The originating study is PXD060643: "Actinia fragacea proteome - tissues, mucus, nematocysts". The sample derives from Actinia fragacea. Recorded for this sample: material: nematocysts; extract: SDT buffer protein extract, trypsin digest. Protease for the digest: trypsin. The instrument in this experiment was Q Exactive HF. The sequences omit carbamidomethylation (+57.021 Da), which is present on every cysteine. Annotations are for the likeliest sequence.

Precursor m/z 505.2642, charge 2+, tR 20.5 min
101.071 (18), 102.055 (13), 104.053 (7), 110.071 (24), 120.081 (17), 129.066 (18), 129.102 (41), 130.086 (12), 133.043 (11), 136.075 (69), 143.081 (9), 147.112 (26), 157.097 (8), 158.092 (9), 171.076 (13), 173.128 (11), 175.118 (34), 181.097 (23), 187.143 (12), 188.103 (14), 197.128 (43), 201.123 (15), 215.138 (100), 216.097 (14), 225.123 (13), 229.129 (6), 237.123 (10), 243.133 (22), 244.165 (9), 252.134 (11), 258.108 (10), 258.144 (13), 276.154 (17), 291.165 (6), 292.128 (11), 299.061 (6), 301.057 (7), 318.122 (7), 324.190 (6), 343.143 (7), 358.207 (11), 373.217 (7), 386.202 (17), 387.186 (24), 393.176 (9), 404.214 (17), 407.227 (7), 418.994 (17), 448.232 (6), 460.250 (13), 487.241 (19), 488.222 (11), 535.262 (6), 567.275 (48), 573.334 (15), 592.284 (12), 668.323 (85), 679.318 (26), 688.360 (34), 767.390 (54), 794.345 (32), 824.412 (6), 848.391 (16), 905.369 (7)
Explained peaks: 147.112 is y(1) +K, 276.154 is y(2) +E, 404.214 is y(3) +Q, 567.275 is y(4) +Y, 668.323 is y(5) +T, 767.390 is y(6) +V, 243.133 is b(2) +EI, 129.102 is y(1)-H2O, 130.086 is y(1)-NH3, 258.144 is y(2)-H2O, 386.202 is y(3)-H2O, 387.186 is y(3)-NH3, 225.123 is b(2)-H2O, 324.190 is b(3)-H2O, 102.055 is a(1), 215.138 is a(2), 173.128 is VT-CO internal, 201.123 is VT internal, 258.108 is QE internal, 292.128 is YQ internal, 393.176 is TYQ internal, 101.071 is Q immonium, 136.075 is Y immonium
Suggested sequence: EIVTYQEK, high
Mods: none; Formula: C45H72N10O16; Intensity explained: 53%; Backbone bonds with an ion: 6 of 7; From protein: Major antigen-like (LOC116302482, A0A6P8ILJ0); Position in protein: 2601-2608; Observed mass: 1008.514 Da
Further peaks fit a co-eluting peptide: YCDLSPTR, 2+, precursor 506.23. Ions: 175.118 is y(1), 373.217 is y(3), 460.250 is y(4), 573.334 is y(5), 688.360 is y(6), 848.391 is y(7)